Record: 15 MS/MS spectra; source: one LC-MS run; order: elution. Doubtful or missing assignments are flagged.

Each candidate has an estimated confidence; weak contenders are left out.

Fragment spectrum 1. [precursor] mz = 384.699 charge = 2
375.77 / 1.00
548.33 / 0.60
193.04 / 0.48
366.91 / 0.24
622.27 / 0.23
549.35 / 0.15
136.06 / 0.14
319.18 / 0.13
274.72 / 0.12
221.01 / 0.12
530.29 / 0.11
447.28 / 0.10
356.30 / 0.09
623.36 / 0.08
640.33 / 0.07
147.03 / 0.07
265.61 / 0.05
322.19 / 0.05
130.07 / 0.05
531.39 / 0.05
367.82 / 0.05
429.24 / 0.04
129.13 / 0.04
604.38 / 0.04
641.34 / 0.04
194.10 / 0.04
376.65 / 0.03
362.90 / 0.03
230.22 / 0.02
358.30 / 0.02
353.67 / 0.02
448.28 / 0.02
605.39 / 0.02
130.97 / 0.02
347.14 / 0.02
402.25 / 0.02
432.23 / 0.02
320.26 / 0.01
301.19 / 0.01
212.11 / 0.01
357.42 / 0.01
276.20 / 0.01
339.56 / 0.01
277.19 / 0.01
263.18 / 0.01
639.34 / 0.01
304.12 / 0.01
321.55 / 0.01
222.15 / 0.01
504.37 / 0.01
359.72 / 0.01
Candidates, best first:
1. GYTKGDK (high)
Organism: Clostridioides difficile | Order taken from the database: G5-D6
Ions assigned: 129.13 -> y1-H2O+, 130.07 -> y1-NH3+, 136.06 -> Imm-Y, 147.03 -> y1+, 193.04 -> a2+, 221.01 -> b2+, 274.72 -> y5++, 319.18 -> y3+, 322.19 -> b3+, 356.30 -> y6++, 375.77 -> p-H2O++, 429.24 -> y4-H2O+, 447.28 -> y4+, 448.28 -> y4+ isotope, 530.29 -> y5-H2O+, 548.33 -> y5+, 549.35 -> y5+ isotope, 604.38 -> b6-H2O+, 605.39 -> b6-H2O+ isotope, 622.27 -> b6+, 623.36 -> b6+ isotope

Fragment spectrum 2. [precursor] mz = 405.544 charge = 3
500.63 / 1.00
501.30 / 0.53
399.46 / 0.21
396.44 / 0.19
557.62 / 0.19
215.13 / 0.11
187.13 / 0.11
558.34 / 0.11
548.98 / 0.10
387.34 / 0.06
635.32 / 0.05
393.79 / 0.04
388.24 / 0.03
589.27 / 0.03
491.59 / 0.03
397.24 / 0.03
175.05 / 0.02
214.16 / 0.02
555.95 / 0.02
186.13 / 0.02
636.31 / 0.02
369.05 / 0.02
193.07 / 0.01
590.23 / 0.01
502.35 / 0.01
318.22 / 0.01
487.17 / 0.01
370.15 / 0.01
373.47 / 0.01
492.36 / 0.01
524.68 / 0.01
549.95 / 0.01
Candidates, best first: no peptide assigned

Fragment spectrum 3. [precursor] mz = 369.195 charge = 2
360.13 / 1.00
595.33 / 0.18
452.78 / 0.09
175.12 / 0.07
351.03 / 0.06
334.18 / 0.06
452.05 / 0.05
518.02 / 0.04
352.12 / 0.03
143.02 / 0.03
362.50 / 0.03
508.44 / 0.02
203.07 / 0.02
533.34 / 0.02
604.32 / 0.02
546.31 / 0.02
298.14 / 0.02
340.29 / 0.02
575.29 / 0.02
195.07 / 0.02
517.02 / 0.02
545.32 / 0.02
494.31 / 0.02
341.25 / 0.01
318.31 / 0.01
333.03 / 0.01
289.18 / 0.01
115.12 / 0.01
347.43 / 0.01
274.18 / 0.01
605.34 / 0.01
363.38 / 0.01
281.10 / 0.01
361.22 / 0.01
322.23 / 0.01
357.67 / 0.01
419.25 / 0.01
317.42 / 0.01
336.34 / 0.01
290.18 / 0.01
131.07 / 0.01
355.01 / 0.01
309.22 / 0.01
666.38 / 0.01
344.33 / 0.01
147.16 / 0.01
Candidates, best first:
1. AATEAFK (low)
Ions assigned: 143.02 -> b2+, 360.13 -> p-H2O++, 595.33 -> y5+

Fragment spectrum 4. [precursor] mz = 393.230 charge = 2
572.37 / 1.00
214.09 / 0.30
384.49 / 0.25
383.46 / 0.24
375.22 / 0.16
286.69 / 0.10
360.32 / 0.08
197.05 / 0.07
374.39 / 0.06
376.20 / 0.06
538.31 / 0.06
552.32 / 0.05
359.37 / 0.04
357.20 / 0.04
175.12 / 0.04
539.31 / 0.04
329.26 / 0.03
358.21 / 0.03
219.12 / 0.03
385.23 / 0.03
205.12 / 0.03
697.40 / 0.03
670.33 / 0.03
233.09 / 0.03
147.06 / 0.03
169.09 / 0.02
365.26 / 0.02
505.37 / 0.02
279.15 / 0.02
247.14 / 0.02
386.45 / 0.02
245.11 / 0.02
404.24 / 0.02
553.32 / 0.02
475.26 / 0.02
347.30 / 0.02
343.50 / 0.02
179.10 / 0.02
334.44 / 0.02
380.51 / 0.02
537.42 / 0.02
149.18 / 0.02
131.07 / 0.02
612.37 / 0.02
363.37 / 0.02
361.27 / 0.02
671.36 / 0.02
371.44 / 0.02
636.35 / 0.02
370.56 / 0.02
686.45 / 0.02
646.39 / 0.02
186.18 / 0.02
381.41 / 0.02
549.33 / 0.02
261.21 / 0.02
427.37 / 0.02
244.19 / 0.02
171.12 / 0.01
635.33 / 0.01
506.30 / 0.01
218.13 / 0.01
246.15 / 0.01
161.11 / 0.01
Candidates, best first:
1. VNPAGSIK (high)
Organism: Clostridioides difficile | Order taken from the database: V1-N2, G5-I7
Ions assigned: 147.06 -> y1+, 197.05 -> b2-NH3+, 214.09 -> b2+, 286.69 -> y6++, 329.26 -> y3-H2O+, 365.26 -> b4-NH3+, 384.49 -> p-H2O++, 404.24 -> y4+, 475.26 -> y5+, 572.37 -> y6+

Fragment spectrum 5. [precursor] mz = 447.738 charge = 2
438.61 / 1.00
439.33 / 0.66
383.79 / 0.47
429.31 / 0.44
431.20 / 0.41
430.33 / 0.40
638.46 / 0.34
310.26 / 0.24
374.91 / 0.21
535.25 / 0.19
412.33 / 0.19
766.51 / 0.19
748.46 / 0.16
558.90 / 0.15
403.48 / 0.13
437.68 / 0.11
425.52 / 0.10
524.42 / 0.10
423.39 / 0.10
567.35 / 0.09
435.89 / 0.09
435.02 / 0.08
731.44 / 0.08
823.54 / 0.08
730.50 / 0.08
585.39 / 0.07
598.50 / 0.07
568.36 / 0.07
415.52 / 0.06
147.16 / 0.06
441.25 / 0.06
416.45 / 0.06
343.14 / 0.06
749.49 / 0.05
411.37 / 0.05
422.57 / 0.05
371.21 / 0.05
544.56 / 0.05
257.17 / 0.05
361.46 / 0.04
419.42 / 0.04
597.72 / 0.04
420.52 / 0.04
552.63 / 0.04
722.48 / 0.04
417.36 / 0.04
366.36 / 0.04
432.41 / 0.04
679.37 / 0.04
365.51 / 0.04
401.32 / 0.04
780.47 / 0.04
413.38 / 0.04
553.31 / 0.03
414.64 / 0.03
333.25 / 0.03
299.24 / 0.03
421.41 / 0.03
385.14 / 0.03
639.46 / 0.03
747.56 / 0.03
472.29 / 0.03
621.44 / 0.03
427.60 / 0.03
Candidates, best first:
1. NDLNKYK (high)
Organism: Clostridioides difficile | Order taken from the database: D2-L3, N4-K5
Ions assigned: 147.16 -> y1+, 310.26 -> y2+, 343.14 -> b3+, 374.91 -> b6++, 438.61 -> p-H2O++, 567.35 -> b5-H2O+, 585.39 -> b5+, 730.50 -> b6-H2O+, 731.44 -> b6-NH3+, 748.46 -> b6+, 749.49 -> b6+ isotope, 780.47 -> y6+

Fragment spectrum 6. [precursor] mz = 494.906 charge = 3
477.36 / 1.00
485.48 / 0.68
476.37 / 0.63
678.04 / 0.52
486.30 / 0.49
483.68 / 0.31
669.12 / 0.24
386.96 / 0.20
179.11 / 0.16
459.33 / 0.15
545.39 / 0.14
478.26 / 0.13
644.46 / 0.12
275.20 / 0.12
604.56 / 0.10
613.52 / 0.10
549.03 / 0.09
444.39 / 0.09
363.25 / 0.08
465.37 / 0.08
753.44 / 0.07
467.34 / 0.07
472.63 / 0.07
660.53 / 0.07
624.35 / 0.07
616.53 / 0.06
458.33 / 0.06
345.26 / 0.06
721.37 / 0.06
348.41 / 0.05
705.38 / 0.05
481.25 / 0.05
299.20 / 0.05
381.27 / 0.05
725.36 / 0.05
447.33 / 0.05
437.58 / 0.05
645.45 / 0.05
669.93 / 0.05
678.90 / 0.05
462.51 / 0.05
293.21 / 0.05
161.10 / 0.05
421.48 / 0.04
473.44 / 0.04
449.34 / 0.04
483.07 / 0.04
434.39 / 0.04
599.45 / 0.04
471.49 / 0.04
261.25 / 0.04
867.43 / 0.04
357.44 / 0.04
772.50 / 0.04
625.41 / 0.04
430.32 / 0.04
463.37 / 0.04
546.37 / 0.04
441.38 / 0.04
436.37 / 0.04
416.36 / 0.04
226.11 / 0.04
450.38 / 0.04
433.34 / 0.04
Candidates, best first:
1. KEETKNEENFSK (high)
Organism: Clostridioides difficile | Order taken from the database: T4-K5, E8-N9, F10-K12
Ions assigned: 363.25 -> y3-H2O+, 381.27 -> y3+, 430.32 -> b7++, 434.39 -> y7++, 477.36 -> y4-H2O+, 478.26 -> y4-H2O+ isotope, 549.03 -> y9++, 604.56 -> y10-H2O++, 613.52 -> y10++, 624.35 -> y5+, 669.12 -> b11++ or y11-H2O++, 678.04 -> y11++, 753.44 -> y6+, 867.43 -> y7+

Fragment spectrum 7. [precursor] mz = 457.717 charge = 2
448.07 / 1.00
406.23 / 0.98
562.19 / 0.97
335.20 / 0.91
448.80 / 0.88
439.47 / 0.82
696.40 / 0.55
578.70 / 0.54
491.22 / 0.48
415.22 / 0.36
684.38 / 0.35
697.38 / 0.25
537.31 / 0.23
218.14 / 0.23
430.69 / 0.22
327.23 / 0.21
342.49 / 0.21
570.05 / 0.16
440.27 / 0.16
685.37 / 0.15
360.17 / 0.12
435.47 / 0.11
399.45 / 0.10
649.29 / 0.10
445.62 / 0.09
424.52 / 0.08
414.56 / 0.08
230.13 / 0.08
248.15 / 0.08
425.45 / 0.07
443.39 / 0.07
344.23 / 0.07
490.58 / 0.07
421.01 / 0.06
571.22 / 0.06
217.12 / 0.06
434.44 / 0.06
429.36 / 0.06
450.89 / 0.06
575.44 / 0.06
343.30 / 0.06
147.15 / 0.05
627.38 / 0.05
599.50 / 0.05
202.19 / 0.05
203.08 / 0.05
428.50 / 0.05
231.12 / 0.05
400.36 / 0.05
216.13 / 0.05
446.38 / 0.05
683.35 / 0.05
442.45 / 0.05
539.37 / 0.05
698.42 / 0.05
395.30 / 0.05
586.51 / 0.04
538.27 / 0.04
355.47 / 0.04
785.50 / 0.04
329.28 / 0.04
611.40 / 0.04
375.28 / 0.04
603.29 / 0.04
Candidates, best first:
1. ETFMASTK (very high)
Organism: Clostridioides difficile | Order taken from the database: none
Ions assigned: 147.15 -> y1+, 230.13 -> y2-H2O+, 248.15 -> y2+, 335.20 -> y3+, 360.17 -> b3-H2O+, 406.23 -> y4+, 448.80 -> p-H2O++, 491.22 -> b4-H2O+, 537.31 -> y5+, 538.27 -> y5+ isotope, 562.19 -> b5-H2O+, 649.29 -> b6-H2O+, 684.38 -> y6+, 685.37 -> y6+ isotope, 785.50 -> y7+

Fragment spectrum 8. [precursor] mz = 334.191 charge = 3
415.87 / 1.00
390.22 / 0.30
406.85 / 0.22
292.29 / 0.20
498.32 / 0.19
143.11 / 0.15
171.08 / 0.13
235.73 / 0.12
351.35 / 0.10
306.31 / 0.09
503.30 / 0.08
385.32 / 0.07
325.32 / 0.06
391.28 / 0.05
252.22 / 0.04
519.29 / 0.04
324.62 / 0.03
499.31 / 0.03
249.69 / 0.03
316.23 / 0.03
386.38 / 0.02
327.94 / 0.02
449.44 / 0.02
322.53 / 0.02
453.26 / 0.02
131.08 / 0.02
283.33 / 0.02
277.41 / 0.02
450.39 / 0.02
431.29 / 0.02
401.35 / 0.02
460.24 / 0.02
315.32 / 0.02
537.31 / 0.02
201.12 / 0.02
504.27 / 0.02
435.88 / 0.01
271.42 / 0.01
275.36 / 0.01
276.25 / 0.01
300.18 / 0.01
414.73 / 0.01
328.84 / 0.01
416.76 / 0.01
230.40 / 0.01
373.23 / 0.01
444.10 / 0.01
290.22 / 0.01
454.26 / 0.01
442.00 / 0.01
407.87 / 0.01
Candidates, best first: unidentified

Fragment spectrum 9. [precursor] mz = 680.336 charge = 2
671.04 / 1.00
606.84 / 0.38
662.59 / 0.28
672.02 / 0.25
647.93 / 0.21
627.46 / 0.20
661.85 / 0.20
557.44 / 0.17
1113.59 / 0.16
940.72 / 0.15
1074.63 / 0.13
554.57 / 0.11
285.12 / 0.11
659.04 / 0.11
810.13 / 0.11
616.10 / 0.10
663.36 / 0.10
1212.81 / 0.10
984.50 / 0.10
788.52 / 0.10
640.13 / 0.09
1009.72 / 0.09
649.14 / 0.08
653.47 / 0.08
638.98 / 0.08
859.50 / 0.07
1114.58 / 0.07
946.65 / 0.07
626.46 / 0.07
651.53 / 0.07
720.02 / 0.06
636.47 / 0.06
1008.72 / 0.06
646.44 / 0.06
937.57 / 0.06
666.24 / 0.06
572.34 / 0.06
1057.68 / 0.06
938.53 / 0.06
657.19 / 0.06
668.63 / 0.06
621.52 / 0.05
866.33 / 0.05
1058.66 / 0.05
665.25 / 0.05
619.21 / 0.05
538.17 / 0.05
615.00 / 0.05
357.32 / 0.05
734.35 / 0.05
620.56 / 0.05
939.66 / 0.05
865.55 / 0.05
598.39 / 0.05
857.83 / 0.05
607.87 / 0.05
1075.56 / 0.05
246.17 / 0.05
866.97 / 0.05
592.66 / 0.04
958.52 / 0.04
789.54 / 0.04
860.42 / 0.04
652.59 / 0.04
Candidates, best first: unknown

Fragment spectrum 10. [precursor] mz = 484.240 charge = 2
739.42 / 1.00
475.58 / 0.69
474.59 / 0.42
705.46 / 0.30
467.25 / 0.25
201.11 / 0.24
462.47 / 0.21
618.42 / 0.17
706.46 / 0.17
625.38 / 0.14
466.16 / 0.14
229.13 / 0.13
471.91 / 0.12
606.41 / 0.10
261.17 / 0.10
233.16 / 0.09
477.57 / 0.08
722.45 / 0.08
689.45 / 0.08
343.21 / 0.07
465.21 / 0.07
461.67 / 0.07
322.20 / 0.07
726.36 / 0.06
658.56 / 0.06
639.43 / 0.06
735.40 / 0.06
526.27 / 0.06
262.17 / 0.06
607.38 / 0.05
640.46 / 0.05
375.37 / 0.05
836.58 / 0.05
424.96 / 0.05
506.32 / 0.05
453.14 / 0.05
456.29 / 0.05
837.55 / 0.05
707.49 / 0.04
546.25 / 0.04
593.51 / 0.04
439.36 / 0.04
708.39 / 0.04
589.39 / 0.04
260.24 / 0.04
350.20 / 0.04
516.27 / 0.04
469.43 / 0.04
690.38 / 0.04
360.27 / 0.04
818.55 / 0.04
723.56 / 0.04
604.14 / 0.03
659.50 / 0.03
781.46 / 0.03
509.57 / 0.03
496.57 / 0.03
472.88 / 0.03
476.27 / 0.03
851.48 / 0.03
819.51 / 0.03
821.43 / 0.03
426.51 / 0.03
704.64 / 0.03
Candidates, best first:
1. DINYSDIK (very high)
Organism: Clostridioides difficile | Order taken from the database: D1-I2
Ions assigned: 201.11 -> a2+, 229.13 -> b2+, 260.24 -> y2+, 343.21 -> b3+, 375.37 -> y3+, 462.47 -> y4+, 475.58 -> p-H2O++, 506.32 -> b4+, 625.38 -> y5+, 722.45 -> y6-NH3+, 723.56 -> y6-NH3+ isotope, 739.42 -> y6+, 821.43 -> b7+

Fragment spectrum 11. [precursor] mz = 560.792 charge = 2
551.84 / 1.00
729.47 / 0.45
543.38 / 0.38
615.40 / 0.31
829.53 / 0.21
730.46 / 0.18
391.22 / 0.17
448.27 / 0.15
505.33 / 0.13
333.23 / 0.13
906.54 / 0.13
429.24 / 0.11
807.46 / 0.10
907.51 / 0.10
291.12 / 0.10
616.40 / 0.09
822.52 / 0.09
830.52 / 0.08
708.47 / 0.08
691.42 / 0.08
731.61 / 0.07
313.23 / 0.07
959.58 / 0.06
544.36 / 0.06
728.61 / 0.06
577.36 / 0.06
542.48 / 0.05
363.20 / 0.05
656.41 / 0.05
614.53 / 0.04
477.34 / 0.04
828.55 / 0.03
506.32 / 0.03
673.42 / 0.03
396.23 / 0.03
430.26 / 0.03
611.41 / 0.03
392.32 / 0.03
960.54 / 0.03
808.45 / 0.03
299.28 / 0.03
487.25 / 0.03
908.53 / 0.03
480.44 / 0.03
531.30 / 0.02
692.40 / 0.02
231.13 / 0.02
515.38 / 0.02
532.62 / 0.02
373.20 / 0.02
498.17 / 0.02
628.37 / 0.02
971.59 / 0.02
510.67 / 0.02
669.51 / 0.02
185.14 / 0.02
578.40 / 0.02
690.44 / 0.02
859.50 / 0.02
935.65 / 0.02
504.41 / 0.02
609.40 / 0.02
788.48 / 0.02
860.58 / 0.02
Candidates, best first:
1. QGINFIDSAR (moderate)
Ions assigned: 299.28 -> b3+, 333.23 -> y3+, 396.23 -> b4-NH3+, 448.27 -> y4+, 542.48 -> b5-H2O+, 543.38 -> b5-NH3+ or y5-H2O+, 551.84 -> p-H2O++, 656.41 -> b6-NH3+, 673.42 -> b6+, 691.42 -> y6-NH3+, 692.40 -> y6-NH3+ isotope, 708.47 -> y6+, 788.48 -> b7+, 822.52 -> y7+

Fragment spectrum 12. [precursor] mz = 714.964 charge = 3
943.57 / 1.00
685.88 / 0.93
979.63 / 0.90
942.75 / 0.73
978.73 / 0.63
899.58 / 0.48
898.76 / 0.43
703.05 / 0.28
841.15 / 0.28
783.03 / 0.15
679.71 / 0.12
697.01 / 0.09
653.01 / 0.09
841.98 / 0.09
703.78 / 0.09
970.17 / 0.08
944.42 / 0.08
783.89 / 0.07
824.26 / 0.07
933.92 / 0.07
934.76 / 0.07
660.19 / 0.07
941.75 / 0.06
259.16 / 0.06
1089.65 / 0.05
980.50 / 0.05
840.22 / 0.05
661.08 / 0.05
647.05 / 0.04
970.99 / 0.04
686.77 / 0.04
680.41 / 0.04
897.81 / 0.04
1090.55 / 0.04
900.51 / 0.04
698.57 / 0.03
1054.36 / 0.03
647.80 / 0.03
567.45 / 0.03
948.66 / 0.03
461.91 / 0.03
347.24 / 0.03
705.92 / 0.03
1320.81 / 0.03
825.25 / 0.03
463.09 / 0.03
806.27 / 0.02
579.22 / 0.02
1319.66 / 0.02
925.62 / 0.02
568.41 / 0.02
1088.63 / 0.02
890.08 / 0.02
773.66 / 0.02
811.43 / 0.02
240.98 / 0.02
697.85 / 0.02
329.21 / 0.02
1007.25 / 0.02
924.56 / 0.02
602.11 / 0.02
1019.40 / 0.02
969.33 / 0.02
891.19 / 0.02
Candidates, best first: no peptide assigned

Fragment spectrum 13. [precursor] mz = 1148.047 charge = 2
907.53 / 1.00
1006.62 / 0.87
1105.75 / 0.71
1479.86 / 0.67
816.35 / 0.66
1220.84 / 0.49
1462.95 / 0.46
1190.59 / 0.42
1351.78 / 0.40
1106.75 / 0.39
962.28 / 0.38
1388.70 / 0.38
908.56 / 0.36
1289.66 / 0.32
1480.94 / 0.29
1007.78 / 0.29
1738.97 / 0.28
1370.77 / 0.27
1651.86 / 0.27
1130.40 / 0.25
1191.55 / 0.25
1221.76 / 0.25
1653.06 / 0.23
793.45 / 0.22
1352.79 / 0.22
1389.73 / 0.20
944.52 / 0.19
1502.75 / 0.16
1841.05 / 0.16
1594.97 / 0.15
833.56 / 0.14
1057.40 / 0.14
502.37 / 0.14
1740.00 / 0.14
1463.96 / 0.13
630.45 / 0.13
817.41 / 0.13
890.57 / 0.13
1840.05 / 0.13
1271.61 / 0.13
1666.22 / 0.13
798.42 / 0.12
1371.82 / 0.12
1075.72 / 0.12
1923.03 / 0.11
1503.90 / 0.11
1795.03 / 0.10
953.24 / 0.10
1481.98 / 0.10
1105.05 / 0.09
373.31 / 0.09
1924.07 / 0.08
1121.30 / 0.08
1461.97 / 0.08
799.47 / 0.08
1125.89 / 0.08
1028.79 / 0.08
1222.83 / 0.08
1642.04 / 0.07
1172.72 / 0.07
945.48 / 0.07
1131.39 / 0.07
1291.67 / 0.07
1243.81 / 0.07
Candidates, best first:
1. [-17.0265]-QKSETSGDQMDVVNYQELLK (very high)
Organism: Clostridioides difficile | Order taken from the database: Q1-K2, S3-E4, L18-K20
Ions assigned: 373.31 -> y3+, 502.37 -> y4+, 630.45 -> y5+, 793.45 -> y6+, 798.42 -> b8-H2O+, 816.35 -> b8+, 817.41 -> b8+ isotope, 833.56 -> b15++, 890.57 -> y7-NH3+, 907.53 -> y7+, 908.56 -> y7+ isotope, 944.52 -> b9+, 945.48 -> b9+ isotope, 962.28 -> b17++, 1006.62 -> y8+, 1007.78 -> y8+ isotope, 1028.79 -> y18++, 1105.75 -> y9+, 1106.75 -> y9+ isotope, 1172.72 -> b11-H2O+, 1190.59 -> b11+, 1191.55 -> b11+ isotope, 1220.84 -> y10+, 1221.76 -> y10+ isotope, 1271.61 -> b12-H2O+, 1289.66 -> b12+, 1351.78 -> y11+, 1352.79 -> y11+ isotope, 1370.77 -> b13-H2O+, 1371.82 -> b13-H2O+ isotope, 1388.70 -> b13+, 1389.73 -> b13+ isotope, 1479.86 -> y12+, 1480.94 -> y12+ isotope, 1502.75 -> b14+, 1503.90 -> b14+ isotope, 1594.97 -> y13+, 1651.86 -> y14+, 1653.06 -> y14+ isotope, 1738.97 -> y15+, 1740.00 -> y15+ isotope, 1840.05 -> y16+, 1841.05 -> y16+ isotope, 1923.03 -> b17+, 1924.07 -> b17+ isotope

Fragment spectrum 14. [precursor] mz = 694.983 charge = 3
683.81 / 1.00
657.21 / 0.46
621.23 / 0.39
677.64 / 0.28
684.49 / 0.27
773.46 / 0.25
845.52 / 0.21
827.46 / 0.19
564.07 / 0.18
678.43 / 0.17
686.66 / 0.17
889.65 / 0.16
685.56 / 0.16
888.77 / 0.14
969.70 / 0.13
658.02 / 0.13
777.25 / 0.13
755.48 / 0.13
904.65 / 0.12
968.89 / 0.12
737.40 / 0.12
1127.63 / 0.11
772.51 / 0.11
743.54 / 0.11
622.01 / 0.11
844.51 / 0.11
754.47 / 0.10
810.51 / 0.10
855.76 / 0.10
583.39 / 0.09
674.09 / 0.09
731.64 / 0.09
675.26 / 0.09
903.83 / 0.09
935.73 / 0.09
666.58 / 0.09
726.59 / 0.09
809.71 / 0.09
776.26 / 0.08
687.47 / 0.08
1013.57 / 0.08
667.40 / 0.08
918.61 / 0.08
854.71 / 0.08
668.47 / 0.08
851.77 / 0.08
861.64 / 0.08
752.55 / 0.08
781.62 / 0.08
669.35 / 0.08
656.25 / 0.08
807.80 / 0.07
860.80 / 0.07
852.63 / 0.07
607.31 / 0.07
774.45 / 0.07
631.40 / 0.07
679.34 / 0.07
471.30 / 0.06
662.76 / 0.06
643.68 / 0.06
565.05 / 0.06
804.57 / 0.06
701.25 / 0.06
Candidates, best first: unassigned

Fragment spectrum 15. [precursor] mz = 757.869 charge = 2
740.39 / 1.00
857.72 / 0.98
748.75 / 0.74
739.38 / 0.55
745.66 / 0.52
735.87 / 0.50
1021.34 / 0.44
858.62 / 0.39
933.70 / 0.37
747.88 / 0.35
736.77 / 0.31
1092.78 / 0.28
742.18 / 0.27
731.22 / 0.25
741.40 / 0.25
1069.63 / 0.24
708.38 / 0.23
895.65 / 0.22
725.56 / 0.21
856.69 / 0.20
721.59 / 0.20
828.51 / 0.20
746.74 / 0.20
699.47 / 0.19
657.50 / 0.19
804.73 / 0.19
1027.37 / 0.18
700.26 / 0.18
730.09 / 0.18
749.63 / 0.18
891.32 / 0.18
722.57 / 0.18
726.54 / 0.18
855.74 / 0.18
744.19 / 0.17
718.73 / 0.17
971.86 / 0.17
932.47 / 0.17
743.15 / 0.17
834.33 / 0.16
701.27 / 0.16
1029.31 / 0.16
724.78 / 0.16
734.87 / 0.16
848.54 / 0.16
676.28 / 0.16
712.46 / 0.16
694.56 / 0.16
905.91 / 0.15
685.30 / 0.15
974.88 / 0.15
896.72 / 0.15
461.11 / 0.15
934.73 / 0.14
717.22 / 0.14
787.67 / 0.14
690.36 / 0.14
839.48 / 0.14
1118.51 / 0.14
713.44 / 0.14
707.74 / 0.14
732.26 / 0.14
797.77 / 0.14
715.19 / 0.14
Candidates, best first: none found

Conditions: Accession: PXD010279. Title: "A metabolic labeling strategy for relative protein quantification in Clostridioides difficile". Material from Clostridioides difficile 630 was analysed. The study establishes 15N metabolic labeling for relative protein quantification in Clostridioides difficile 630Δerm. Cytosolic proteomes of cells grown in complex medium (BHI) and two minimal media (CDMM, CDCM), harvested in late exponential and early stationary phase in biological triplicates, were spiked with a 15N-labelled heavy standard and compared with label-free quantification (NSAF, LFQ). The sample: strain: 630Δerm; material: cells; extract: cytosolic protein fraction; medium: brain heart infusion (BHI) complex medium; time: late exponential phase; internal standard: 15N-labelled cells grown on 15N-CDCM. The peptides result from digestion with trypsin. MS2 spectra: CID, acquired on LTQ Orbitrap Velos. MS2 resolution: low (0.5 m/z tolerance).